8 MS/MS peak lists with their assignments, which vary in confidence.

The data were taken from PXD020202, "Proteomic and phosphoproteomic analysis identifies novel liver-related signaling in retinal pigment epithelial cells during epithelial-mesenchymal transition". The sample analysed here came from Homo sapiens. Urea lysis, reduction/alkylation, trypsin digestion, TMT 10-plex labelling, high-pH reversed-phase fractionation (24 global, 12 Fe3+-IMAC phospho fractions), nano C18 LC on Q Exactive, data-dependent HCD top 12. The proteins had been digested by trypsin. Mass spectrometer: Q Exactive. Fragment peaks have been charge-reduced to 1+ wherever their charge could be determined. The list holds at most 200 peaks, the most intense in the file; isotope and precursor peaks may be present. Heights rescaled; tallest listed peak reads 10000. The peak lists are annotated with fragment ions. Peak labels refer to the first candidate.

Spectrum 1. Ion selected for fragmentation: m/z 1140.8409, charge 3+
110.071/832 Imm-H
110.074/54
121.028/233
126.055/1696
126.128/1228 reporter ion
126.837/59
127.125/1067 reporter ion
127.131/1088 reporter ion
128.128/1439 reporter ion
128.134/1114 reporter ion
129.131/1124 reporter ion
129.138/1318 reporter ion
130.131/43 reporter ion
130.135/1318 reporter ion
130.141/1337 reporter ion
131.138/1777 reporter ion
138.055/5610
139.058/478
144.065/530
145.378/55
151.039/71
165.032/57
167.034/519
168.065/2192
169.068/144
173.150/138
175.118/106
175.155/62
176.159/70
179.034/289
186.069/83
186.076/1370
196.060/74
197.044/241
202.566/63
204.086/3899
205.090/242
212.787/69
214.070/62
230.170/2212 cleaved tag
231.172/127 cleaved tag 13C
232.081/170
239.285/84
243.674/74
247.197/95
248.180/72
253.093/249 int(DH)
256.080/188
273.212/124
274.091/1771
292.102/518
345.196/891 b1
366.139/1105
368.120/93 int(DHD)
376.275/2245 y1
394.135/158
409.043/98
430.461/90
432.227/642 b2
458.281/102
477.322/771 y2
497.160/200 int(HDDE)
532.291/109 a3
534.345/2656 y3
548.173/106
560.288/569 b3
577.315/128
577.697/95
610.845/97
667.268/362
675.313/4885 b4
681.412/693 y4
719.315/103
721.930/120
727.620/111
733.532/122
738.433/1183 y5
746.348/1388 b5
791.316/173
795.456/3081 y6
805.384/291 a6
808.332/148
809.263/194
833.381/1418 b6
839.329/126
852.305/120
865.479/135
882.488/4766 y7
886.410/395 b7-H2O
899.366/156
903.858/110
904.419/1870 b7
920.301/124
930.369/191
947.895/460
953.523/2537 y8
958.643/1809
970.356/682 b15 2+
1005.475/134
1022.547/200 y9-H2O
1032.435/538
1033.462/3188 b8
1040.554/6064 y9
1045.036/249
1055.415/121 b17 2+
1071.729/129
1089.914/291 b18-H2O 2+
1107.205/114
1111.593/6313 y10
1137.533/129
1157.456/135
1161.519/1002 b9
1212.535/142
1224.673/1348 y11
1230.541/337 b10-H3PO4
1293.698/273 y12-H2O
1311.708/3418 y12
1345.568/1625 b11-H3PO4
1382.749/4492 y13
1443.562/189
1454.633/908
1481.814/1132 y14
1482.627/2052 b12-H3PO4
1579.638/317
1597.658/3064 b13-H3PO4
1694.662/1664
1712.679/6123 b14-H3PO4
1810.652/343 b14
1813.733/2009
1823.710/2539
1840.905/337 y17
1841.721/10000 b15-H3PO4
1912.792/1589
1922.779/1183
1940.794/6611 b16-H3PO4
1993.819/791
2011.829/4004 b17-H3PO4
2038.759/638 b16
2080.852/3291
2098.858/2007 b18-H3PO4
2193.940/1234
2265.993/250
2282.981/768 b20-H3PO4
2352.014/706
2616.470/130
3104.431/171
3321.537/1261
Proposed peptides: {"[TMT6plex]-DSQDASAEQS[Phospho]DHDDEVASLASASGGFGTK[TMT6plex]": "99%"}
Calculated monoisotopic mass: 3419.5044 Da
Cleavages seen: 25 of 28
Precursor neutral mass: 3419.501 Da
Stretches of unproven order: S10-H12

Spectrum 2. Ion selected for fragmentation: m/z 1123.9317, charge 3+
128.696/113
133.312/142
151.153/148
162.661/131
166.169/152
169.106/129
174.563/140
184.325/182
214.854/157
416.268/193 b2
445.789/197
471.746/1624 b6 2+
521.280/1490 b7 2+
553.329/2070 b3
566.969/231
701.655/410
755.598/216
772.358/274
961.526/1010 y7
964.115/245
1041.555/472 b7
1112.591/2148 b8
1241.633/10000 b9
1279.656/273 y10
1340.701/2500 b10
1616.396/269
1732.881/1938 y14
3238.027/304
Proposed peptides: {"[TMT6plex]-SVHPYEVAEVIALPVEQGNFPYLQWVR": "90%"}
Calculated monoisotopic mass: 3368.7760 Da
Cleavages seen: 10 of 26
Precursor neutral mass: 3368.773 Da
Stretches of unproven order: S1-V2, P4-E6, I11-L13, P14-Q17, G18-F20, P21-R27

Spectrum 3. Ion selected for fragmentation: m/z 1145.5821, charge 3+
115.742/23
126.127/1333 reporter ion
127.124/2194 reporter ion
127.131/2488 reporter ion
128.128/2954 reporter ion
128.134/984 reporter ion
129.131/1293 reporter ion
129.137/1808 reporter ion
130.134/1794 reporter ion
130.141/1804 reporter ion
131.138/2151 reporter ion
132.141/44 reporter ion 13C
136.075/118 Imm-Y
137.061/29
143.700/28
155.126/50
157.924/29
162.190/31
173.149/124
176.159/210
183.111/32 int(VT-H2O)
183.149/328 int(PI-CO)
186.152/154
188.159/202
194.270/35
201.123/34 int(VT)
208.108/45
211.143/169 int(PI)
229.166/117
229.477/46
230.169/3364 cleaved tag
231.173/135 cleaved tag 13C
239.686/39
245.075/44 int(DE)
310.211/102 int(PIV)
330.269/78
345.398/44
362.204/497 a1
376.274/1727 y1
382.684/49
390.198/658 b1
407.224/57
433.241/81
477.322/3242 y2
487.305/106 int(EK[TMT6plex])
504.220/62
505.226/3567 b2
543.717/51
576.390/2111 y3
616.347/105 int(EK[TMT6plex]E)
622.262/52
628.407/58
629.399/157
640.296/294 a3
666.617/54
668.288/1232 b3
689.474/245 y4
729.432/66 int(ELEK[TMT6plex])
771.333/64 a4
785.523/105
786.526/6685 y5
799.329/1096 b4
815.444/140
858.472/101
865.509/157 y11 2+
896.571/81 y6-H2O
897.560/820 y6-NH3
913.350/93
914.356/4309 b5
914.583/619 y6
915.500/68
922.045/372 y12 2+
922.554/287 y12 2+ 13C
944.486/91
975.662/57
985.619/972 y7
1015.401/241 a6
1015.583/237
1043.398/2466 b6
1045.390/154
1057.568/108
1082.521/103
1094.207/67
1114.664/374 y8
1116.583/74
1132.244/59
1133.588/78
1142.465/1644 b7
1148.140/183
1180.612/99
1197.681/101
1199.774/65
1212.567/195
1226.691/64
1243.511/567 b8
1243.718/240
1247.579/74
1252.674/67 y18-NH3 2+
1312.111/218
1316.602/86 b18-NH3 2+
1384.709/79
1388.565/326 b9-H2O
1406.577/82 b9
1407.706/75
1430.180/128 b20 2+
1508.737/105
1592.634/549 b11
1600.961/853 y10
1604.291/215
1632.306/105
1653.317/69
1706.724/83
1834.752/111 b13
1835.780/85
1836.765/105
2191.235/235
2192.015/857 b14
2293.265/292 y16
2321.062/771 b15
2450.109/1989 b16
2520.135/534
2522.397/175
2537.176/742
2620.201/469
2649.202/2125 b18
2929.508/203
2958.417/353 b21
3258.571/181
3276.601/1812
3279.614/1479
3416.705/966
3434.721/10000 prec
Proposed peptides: {"[TMT6plex]-C[Carbamidomethyl]DYMDEVTYGELEK[TMT6plex]EEAQPIVTK[TMT6plex]": "99%"}
Calculated monoisotopic mass: 3433.7242 Da
Cleavages seen: 21 of 22
Precursor neutral mass: 3433.724 Da
Stretches of unproven order: G10-E11

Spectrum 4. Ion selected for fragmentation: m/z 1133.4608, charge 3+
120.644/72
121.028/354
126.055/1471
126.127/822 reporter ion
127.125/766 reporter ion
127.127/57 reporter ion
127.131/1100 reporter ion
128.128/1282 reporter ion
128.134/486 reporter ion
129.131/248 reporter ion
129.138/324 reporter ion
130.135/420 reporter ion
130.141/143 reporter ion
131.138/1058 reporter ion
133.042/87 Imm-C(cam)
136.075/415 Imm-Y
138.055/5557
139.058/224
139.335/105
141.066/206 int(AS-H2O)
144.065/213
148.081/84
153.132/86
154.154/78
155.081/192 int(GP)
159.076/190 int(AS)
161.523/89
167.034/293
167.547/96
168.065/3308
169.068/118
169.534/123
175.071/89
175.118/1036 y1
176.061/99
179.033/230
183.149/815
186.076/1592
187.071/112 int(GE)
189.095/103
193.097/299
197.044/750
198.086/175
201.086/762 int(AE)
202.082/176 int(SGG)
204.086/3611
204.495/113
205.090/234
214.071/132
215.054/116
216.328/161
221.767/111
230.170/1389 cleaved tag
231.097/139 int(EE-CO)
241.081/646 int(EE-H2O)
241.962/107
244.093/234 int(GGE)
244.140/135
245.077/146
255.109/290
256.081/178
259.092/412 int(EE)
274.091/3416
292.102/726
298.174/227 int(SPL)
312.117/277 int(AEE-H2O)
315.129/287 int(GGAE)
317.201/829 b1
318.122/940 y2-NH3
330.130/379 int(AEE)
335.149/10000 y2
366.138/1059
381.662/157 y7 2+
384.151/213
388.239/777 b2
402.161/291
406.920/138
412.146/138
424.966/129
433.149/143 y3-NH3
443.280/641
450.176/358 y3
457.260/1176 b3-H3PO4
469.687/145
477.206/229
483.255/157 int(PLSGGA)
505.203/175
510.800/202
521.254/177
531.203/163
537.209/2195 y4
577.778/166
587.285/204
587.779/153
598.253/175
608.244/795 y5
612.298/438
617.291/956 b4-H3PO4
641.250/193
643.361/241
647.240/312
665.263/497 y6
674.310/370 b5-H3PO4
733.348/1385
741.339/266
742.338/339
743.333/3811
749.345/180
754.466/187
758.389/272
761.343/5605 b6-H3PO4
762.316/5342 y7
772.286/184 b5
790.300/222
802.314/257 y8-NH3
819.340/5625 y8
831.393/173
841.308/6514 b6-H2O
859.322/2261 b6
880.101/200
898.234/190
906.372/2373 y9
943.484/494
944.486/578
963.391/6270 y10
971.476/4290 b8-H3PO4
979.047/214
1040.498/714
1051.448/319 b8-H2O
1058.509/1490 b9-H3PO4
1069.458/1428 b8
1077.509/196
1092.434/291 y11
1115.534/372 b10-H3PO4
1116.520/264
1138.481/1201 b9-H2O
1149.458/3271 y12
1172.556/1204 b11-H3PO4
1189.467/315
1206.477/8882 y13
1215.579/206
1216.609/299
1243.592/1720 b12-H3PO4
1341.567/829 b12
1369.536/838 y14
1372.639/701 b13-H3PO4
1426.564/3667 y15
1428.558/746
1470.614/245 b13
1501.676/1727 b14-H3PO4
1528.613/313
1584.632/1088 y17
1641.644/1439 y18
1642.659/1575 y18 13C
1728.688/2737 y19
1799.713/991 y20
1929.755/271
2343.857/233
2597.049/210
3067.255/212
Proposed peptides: {"[TMT6plex]-SAS[Phospho]C[Carbamidomethyl]GSPLSGGAEEASGGTGYGGEGSGPGASDC[Carbamidomethyl]R": "95%"}
Calculated monoisotopic mass: 3397.3663 Da
Cleavages seen: 26 of 33
Precursor neutral mass: 3397.361 Da
Stretches of unproven order: S3-G5, P7-L8, S9-A12, G18-T19

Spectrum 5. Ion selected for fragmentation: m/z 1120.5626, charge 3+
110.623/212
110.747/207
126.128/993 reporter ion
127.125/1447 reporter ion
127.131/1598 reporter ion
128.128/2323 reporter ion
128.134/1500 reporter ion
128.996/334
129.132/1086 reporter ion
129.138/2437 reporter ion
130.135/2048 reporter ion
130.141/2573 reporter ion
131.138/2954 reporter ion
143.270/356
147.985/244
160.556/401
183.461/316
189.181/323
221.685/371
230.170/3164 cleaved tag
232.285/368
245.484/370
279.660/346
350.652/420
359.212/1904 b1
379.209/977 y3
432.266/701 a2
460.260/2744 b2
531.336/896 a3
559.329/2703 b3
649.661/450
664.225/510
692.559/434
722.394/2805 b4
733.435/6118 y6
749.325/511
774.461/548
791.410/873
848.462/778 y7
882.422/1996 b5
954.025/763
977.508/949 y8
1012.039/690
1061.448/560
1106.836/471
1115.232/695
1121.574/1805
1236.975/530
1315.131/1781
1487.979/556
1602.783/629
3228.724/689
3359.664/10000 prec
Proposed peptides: {"[TMT6plex]-ETVYC[Carbamidomethyl]LNDDDETEVLK[TMT6plex]EDIIQGFR": "90%"}
Calculated monoisotopic mass: 3358.6644 Da
Cleavages seen: 9 of 23
Precursor neutral mass: 3358.666 Da
Stretches of unproven order: L6-K16, I19-Q21, G22-R24

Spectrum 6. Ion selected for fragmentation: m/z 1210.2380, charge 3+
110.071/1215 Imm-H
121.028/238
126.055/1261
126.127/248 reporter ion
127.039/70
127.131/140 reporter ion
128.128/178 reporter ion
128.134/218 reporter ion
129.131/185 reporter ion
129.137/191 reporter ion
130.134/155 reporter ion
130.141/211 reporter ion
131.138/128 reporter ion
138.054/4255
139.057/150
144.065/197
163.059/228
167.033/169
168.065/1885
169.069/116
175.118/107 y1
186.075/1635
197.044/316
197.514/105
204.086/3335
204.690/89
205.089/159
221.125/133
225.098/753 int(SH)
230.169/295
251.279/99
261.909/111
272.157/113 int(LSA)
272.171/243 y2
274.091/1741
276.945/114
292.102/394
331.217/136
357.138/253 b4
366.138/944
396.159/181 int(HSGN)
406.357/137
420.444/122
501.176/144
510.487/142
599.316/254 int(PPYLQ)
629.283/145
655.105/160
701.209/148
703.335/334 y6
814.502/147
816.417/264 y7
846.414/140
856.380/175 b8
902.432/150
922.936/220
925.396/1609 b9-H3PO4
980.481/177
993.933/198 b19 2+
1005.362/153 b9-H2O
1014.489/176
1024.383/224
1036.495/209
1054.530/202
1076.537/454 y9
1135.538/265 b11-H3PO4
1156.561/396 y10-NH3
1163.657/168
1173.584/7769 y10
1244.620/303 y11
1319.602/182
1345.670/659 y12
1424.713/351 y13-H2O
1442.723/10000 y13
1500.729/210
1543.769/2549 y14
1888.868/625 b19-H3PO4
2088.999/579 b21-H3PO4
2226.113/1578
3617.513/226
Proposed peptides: {"[Acetyl]-AADGVDERS[Phospho]PLLSASHSGNVTPTAPPYLQESSPR": "90%"}
Calculated monoisotopic mass: 3627.6842 Da
Cleavages seen: 13 of 33
Precursor neutral mass: 3627.692 Da
Stretches of unproven order: A1-G4, V5-R8, S9-N19, P26-Y27, Q29-S32

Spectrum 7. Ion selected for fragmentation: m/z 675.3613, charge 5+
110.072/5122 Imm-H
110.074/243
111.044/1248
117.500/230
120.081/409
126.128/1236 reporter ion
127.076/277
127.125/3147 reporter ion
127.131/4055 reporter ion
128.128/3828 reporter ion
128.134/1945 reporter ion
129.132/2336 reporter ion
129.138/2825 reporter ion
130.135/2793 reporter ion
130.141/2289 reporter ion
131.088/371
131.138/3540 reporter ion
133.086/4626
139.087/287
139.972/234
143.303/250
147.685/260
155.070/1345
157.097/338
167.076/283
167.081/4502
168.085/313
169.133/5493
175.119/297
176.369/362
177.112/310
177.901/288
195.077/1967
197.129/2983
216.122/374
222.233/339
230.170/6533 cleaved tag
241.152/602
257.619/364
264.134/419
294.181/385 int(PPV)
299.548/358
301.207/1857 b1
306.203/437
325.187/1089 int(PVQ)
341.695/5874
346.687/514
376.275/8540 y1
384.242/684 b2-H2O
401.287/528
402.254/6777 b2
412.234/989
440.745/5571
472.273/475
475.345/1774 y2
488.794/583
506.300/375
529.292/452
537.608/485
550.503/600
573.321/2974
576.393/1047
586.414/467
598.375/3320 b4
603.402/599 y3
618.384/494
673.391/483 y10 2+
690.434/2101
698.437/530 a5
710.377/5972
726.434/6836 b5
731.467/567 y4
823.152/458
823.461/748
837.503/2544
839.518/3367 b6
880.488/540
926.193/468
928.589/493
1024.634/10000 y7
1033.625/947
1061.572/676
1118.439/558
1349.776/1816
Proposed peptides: {"[TMT6plex]-ATPVQLPS[Phospho]PPC[Carbamidomethyl]TSSPVVPSHPPVQQVK[TMT6plex]": "70%", "[TMT6plex]-ATPVQLPSPPC[Carbamidomethyl]TSS[Phospho]PVVPSHPPVQQVK[TMT6plex]": "10%", "another sequence or form": "20%"}
Same sequence; the site is what is uncertain.
Precursor neutral mass: 3371.770 Da

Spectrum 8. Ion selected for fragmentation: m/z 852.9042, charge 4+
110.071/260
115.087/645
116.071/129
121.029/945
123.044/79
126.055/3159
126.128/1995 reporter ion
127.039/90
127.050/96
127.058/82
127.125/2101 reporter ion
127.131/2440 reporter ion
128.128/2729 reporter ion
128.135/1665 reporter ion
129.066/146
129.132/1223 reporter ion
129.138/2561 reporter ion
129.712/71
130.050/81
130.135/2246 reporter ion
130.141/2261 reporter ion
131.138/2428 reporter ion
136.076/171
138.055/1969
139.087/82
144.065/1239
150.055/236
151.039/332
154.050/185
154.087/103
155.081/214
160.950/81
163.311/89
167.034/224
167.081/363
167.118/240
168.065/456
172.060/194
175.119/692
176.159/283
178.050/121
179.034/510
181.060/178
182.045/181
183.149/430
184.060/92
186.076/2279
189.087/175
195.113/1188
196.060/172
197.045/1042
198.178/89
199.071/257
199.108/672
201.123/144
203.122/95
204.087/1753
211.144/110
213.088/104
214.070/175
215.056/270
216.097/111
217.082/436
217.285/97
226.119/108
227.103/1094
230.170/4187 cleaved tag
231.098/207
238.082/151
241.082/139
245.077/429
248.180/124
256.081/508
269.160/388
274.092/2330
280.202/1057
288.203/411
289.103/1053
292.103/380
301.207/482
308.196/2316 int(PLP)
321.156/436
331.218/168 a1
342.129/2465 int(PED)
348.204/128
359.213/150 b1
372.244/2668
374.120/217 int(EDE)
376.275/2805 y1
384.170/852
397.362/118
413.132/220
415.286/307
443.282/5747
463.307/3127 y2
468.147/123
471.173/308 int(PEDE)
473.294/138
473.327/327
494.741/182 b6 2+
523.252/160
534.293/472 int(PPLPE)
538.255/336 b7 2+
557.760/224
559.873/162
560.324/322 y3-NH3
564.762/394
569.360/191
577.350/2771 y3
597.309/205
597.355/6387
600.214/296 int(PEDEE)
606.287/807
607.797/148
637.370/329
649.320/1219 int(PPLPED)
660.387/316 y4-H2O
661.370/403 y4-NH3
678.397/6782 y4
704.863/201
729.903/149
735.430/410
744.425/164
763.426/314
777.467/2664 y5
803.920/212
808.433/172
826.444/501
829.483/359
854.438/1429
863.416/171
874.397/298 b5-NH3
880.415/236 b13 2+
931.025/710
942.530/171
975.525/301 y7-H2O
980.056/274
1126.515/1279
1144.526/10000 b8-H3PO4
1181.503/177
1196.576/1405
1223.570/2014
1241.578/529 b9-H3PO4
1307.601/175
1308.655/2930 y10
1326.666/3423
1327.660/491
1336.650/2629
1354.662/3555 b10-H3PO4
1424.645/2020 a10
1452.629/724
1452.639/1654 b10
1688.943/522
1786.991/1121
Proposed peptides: {"[TMT6plex]-EREC[Carbamidomethyl]SPSS[Phospho]PLPPLPEDEEGSEVTNSK[TMT6plex]": "85%", "another sequence or form": "15%"}
Calculated monoisotopic mass: 3407.5846 Da
Cleavages seen: 11 of 25
Precursor neutral mass: 3407.588 Da
Stretches of unproven order: R2-P6, S8-L10, P11-L13, P14-D16, E17-E21